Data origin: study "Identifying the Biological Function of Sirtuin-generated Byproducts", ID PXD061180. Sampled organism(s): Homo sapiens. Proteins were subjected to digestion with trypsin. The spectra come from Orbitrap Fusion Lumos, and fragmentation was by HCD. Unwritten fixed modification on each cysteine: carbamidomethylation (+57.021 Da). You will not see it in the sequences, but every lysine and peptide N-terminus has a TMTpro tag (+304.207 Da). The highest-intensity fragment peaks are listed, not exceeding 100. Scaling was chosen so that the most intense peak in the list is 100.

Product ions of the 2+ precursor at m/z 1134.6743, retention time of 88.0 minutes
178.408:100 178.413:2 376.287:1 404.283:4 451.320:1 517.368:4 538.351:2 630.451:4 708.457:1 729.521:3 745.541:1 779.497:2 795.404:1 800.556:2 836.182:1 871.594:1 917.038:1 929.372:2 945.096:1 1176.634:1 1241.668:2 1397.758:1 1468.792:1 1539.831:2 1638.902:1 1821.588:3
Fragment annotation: {"451.320": "y1 +K", "538.351": "y2 +S", "708.457": "y4 +GI", "779.497": "y5 +A", "1241.668": "y9", "1397.758": "y11 +GV", "1468.792": "y12 +A", "1539.831": "y13 +A", "1638.902": "y14 +V", "404.283": "b1 +V", "517.368": "b2 +L", "630.451": "b3 +I", "729.521": "b4 +V", "800.556": "b5 +A", "871.594": "b6 +A", "376.287": "a1"}
Shortlist:
#1 VLIVAAGVGEFEAGISK (prob. 0.99)
Precursor mass error: -2.0 ppm
Matched intensity: 23%
Bond coverage: 11 of 16
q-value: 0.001
Measured neutral mass: 2267.334 Da